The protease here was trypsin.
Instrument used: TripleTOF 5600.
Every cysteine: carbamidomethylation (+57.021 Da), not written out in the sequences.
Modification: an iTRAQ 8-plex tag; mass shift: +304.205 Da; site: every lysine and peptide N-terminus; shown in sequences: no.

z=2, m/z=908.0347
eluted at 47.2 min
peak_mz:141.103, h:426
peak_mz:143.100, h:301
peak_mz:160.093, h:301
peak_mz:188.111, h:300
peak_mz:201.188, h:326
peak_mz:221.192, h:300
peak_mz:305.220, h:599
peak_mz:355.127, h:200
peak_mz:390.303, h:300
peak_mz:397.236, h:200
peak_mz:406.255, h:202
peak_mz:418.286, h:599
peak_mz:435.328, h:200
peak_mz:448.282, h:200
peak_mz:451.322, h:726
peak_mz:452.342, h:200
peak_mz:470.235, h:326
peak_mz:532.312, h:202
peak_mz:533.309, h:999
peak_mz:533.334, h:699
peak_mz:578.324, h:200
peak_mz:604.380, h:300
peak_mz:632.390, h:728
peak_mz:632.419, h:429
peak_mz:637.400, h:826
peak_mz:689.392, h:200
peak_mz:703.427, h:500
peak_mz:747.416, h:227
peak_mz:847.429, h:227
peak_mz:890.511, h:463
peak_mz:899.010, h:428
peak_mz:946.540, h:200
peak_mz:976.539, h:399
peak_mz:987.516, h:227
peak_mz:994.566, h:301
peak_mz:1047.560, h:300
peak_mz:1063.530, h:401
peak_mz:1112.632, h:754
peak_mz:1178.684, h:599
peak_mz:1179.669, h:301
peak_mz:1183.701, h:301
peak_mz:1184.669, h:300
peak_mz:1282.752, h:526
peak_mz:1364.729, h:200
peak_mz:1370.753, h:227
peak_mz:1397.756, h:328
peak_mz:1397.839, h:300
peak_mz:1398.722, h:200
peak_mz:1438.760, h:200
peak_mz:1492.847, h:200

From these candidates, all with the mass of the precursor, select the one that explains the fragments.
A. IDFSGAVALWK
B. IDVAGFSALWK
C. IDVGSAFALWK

Best fit: B

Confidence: 99%
Peak annotations: 390.30 is a1+ | 451.32 is y1+ | 533.33 is b2+ | 632.39 is b3+ | 637.40 is y2+ | 703.43 is b4+ | 976.54 is b7-H2O+ | 994.57 is b7+ | 1047.56 is b8-H2O+ | 1112.63 is y7+ | 1178.68 is b9+ | 1282.75 is y9+ | 1364.73 is b10+ | 1397.76 is y10+